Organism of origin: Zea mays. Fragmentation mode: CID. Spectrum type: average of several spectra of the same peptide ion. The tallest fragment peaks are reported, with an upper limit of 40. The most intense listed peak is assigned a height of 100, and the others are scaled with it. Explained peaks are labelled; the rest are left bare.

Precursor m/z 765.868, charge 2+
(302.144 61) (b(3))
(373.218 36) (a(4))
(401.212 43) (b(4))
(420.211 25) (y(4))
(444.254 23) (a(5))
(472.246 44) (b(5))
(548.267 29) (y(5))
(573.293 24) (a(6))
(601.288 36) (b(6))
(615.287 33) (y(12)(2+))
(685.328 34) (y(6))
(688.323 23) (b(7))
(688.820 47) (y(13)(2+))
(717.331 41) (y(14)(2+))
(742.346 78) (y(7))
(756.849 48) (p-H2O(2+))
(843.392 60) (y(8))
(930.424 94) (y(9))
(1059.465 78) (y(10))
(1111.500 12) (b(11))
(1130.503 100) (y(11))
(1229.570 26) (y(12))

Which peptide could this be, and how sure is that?
* PGFVAESTGHQASSR 99%